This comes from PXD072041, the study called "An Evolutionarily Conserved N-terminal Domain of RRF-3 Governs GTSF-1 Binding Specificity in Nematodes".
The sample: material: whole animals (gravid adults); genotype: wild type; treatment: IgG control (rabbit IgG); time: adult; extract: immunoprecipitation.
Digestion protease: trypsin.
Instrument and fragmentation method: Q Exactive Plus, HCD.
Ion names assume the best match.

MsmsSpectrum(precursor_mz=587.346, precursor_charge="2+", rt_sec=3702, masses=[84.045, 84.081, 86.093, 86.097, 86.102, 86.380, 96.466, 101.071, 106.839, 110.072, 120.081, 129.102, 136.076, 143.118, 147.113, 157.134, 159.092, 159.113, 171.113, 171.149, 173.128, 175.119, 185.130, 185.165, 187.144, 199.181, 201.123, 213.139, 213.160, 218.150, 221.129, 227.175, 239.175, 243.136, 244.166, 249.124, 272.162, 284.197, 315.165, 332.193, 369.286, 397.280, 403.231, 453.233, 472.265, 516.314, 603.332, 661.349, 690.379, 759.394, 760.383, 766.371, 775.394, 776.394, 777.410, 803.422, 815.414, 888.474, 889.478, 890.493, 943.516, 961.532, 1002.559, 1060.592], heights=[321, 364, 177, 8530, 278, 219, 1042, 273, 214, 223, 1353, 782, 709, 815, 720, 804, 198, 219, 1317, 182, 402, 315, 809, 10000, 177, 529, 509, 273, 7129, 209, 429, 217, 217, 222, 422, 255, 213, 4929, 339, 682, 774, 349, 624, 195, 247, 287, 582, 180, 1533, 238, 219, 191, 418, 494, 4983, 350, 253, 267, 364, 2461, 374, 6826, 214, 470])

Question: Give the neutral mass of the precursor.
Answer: Take the m/z, subtract 1.00728, multiply what remains by 2, and you get 1172.677 Da.

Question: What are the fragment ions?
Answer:
imm(K-NH3): 84.081
imm(L/I): 86.097
y1-H2O: 129.102
internal-VA-CO: 143.118
y1: 147.113
internal-AL-CO: 157.134
internal-VA: 171.113
internal-AL: 185.130
a2: 185.165
y2-NH3: 201.123
b2: 213.160
y2: 218.150
internal-ALS: 272.162
b3: 284.197
y3-NH3: 315.165
y3: 332.193
a4: 369.286
b4: 397.280
y4: 403.231
y10-H2O++: 472.265
y5: 516.314
y7: 690.379
y8-H2O: 759.394
y8-NH3: 760.383
y8: 777.410
y9: 890.493
y10-H2O: 943.516
y10: 961.532
y11: 1060.592

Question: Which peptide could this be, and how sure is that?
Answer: IVALSSSLANAK
Probability: 99%

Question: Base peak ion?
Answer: Ion: a2. m/z: 185.165. Corresponds to the first 2 residues (IV), charge 1+, minus CO.

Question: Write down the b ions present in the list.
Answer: b2, b3 and b4.

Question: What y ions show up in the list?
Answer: y1, y2, y3, y4, y5, y7, y8, y9, y10 and y11.